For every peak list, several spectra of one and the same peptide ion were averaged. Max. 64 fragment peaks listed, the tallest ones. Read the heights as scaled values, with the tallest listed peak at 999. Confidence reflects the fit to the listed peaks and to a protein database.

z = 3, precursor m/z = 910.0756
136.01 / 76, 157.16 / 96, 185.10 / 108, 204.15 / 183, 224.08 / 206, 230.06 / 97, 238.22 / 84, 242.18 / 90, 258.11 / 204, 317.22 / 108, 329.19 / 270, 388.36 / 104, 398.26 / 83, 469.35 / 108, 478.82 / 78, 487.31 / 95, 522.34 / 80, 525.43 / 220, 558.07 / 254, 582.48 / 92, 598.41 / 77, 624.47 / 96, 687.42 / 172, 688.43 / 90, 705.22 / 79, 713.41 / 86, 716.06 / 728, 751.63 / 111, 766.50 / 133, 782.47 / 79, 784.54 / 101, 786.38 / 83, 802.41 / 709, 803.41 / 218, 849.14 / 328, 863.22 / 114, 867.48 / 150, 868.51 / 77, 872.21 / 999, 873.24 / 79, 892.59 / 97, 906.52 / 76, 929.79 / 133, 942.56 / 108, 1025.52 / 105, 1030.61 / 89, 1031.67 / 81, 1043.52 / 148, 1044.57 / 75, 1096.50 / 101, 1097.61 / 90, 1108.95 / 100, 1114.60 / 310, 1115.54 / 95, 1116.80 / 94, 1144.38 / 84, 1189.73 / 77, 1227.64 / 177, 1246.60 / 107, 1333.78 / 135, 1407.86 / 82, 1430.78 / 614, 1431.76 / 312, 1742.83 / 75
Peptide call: LAPC[Carbamidomethyl]ASAAEDPGSAPSGSC[Carbamidomethyl]C[Carbamidomethyl]SAVHAIGK
Match probability: 99%
Molecular formula: C110H178N34O41S3
Calculated monoisotopic mass: 2727.2051 Da
Order taken from the database: L1-A2, P3-C4, S6-E9, P11-S13, S18-C19, S21-A22, G27-K28
Ions assigned: 157.16 a2, 185.10 b2, 204.15 y2, 317.22 y3, 388.36 y4, 525.43 y5, 624.47 y6, 716.06 y14++, 751.63 y15++, 782.47 y8, 849.14 y26+++, 863.22 y18-H2O++, 872.21 y18++, 929.79 y19++, 942.56 y9, 1108.95 y23++, 1144.38 y24++, 1189.73 y11, 1227.64 b13, 1246.60 y12, 1333.78 y13, 1430.78 y14, 1431.76 y14 iso1, 1742.83 y18

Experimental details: This sample is of Zea mays origin. Which fragmentation method? HCD. Fragment masses are of low resolution, good to about 0.5 m/z.